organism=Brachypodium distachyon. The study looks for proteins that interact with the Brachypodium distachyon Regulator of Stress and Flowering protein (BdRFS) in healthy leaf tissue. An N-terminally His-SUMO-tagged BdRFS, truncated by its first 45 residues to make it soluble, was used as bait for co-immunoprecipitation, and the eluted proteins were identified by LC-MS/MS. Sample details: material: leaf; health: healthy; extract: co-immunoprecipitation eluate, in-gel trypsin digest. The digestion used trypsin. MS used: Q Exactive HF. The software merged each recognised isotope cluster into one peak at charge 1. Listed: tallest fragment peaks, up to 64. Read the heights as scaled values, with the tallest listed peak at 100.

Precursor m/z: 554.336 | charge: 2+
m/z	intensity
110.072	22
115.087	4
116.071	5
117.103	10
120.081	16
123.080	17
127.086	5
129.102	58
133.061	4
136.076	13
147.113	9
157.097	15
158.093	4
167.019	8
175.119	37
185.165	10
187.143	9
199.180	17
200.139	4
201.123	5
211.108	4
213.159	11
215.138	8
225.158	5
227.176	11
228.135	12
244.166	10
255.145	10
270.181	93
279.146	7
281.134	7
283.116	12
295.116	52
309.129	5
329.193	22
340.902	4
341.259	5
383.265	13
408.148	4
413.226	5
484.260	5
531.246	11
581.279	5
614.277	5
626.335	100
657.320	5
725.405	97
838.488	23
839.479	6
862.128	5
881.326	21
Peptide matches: {"GVLIVAAATHR": 0.99}
Modifications: none
Monoisotopic mass: 1106.6560 Da
Matched intensity: 61%
Backbone bonds with an ion: 7 of 10
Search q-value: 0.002
Protein's organism: Brachypodium distachyon
Measured neutral mass: 1106.657 Da
Stretches of unproven order: G1-V2, T9-H10
Fragment annotation:
626.335  y_6
725.405  y_7
270.181  b_3
129.102  a_2
175.119  y_1
838.488  y_8
110.072  H immonium
199.180  internal LI-CO
157.097  b_2
383.265  b_4
213.159  internal VL
227.176  internal LI
185.165  internal VL-CO
413.226  y_3
484.260  y_4
158.093  y_1-NH3